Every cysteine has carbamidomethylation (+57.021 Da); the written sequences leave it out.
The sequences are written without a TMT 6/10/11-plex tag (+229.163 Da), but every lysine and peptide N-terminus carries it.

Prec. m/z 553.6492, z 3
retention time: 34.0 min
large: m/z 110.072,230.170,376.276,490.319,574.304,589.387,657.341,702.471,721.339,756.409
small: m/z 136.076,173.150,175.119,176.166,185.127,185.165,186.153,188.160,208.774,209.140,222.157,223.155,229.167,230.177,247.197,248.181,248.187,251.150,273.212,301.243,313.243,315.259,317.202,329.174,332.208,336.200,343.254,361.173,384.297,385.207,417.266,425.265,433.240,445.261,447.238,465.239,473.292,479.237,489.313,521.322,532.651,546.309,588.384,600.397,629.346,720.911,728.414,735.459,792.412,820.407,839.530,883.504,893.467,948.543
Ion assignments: 110.072 is immonium H, 223.155 is int(HL-CO), 230.170 is intact tag, 251.150 is int(HL), 317.202 is b1, 376.276 is y1, 417.266 is a2, 445.261 is b2, 473.292 is y2-NH3, 479.237 is b6++, 490.319 is y2, 546.309 is a3, 574.304 is b3, 589.387 is y3, 657.341 is b4-CH4SO, 702.471 is y4, 721.339 is b4, 756.409 is b5-CH4SO, 792.412 is a5, 820.407 is b5, 839.530 is y5, 893.467 is b6-CH4SO
Best candidate: SQEM[+15.9949]VHLVNK
Estimated confidence: near certain, 99%
Modified residues: oxidation on M4
Calculated mass: 1657.9227 Da
Intensity explained: 73%
Bonds covered: 9 of 9
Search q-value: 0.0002
Protein match: CD44 antigen (CD44, P16070)
Residues: 706-715
Species: Homo sapiens
Precursor neutral mass: 1657.926 Da
Residues the ladder does not order: none

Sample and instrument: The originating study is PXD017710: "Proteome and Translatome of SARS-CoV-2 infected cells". Sample source (organism): Homo sapiens. The sample: run type: fraction series; material: cells; fraction: 5. The peptides come from proteins digested with trypsin. Precursors were fragmented using HCD; instrument: Q Exactive HF.